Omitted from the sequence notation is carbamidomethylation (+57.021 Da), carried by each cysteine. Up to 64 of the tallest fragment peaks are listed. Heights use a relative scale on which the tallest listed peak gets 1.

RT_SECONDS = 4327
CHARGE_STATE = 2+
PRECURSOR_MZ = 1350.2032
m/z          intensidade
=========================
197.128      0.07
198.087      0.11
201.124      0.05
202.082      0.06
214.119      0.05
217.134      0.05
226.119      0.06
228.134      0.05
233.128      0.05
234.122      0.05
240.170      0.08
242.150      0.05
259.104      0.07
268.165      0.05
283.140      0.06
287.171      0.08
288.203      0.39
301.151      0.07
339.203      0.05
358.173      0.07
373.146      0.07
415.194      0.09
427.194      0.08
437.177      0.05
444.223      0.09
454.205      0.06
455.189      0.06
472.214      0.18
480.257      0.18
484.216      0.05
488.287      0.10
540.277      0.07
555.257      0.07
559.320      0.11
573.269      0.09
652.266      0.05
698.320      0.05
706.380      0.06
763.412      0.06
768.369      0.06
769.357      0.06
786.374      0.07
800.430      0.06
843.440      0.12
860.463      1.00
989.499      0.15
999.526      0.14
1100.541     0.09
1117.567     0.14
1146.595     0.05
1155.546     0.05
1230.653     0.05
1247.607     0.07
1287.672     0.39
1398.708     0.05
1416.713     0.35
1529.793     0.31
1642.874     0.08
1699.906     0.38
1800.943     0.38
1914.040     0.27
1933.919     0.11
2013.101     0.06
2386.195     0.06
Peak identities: y2 +LR = 288.203 | y4 +AE = 488.287 | y5 +A = 559.320 | y6 +F = 706.380 | y7 +G = 763.412 | y8 +P = 860.463 | y9 +E = 989.499 | y10 +Q = 1117.567 | y11 +L = 1230.653 | y12 +G = 1287.672 | y13 +E = 1416.713 | y14 +I = 1529.793 | y15 +L = 1642.874 | y16 +G = 1699.906 | y17 +T = 1800.943 | y18 +L = 1914.040 | y19 +V = 2013.101 | b8 = 573.269 | b10 +NV = 786.374 | y8-NH3 = 843.440 | y10-NH3 = 1100.541 | y13-H2O = 1398.708 | b3-H2O = 198.087 | b8-H2O = 555.257 | b10-H2O = 768.369 | b10-NH3 = 769.357 | internal SN = 202.082 | internal NV = 214.119 | internal LQ = 242.150 | internal GSN = 259.104 | internal SNV-H2O = 283.140 | internal SNV = 301.151 | internal GSNV = 358.173 | internal PGFAA = 444.223
Best hit: ASGVGGGSNVLTGLIEGLQEPGFAAELR
Probability: 99%
Alternative assignments: nothing close
Mods: none
Precursor error: -0.3 ppm
Intensity explained: 72%
Bond coverage: 18 of 27
Order taken from the database: A1-S8, A25-E26, L27-R28

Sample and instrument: Enzymatic digestion was performed using trypsin. Fragmentation mode: HCD.